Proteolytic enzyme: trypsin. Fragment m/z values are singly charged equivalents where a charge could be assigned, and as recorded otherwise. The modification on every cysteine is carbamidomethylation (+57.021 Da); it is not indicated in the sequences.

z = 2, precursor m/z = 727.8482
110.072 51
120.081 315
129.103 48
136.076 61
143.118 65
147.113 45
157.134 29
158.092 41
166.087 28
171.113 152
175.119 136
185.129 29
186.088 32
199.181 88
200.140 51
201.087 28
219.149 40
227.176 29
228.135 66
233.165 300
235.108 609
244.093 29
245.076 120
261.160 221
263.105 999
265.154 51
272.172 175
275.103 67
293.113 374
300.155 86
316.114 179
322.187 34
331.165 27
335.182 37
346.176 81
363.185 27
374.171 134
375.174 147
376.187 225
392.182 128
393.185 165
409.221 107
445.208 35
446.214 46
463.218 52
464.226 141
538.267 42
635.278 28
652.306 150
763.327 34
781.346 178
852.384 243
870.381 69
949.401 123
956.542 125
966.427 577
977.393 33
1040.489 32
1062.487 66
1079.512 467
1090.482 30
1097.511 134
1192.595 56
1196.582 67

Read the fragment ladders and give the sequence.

The precursor ion at m/z 727.8482 carries charge 2+, so its neutral mass is 1453.682 Da.

Reading the y ions from the C-terminus, with water plus a proton (19.018) as the start:
y1 175.119: +156.101 = R
y2 322.187: +147.068 = F
y3 409.221: +87.034 = S
y4 538.267: +129.046 = E
y5 652.306: +114.039 = N
y6 781.346: +129.040 = E
y7 852.384: +71.038 = A
y8 966.427: +114.043 = N
y9 1079.512: +113.085 = L/I
y10 1192.595: +113.083 = L/I
The last y ion falls 262.09 short of MH+, which corresponds to a gap that fits D + F, or M + M (order open)

The b series goes from the N-terminus, and its starting value is a proton (1.007):
b2 263.105: +262.098 = a gap that fits D + F, or M + M (order open)
b3 376.187: +113.082 = L/I

From these steps alone: {262.098}LLNAENESFR. Leu and Ile weigh the same, so both are written L.

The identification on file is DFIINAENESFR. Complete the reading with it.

262.098 Da is DF, whose residues add up to 262.095.
Total: 1453.684 Da calculated, 1453.682 Da from the precursor.

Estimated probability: 0.99
Peak annotations:
m/z 263.105: b2
m/z 235.108: a2
m/z 966.427: y8
m/z 1079.512: y9
m/z 120.081: immonium F
m/z 233.165: internal-FI-CO
m/z 852.384: y7
m/z 376.187: b3
m/z 261.160: internal-FI
m/z 781.346: y6
m/z 652.306: y5
m/z 175.119: y1
m/z 949.401: y8-NH3
m/z 409.221: y3
m/z 199.181: internal-II-CO
m/z 228.135: internal-IN
m/z 1062.487: y9-NH3
m/z 1192.595: y10
m/z 200.140: internal-IN-CO
m/z 538.267: y4
m/z 158.092: y1-NH3
m/z 322.187: y2
m/z 186.088: internal-NA
m/z 227.176: internal-II
m/z 244.093: internal-EN
m/z 635.278: y5-NH3
m/z 201.087: internal-AE